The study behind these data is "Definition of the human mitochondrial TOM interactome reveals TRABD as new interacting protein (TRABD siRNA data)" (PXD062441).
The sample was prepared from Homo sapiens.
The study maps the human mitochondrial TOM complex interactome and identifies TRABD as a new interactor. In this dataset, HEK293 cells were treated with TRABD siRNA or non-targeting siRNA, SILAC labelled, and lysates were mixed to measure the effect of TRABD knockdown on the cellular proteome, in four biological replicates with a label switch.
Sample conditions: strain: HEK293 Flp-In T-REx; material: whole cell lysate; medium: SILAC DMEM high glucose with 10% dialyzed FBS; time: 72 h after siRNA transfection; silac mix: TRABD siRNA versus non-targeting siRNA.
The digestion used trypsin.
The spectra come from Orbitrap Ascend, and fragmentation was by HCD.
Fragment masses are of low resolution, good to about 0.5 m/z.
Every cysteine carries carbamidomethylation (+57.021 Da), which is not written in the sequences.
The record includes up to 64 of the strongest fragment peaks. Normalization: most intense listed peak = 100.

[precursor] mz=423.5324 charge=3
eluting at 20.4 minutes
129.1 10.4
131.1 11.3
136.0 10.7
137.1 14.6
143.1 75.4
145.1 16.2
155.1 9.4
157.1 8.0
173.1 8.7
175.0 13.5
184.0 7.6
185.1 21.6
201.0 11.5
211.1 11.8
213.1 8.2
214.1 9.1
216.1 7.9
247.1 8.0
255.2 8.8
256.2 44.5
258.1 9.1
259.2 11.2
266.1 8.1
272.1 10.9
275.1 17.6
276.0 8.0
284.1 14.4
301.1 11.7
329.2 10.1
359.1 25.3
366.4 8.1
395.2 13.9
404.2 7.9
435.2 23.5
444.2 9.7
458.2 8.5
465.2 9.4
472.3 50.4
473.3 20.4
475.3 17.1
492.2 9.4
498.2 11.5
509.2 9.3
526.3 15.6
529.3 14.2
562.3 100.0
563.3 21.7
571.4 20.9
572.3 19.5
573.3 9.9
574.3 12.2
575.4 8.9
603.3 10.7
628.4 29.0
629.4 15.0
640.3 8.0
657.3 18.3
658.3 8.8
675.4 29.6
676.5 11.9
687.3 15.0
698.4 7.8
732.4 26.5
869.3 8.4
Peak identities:
y1: 185.1
y3: 458.2
y5: 732.4
y6: 869.3
y6(2+): 435.2
y7(2+): 492.2
b2: 173.1
b2-18: 155.1
a2: 145.1
a3: 258.1
Best match: TALNHCNLCR[Label:13C(6)15N(4)]
Posterior probability: 90%
Formula: C43[13C]6H83N15[15N]4O16S2
Explained intensity: 13%
Bonds covered: 6 of 9
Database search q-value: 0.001
Precursor neutral mass: 1267.575 Da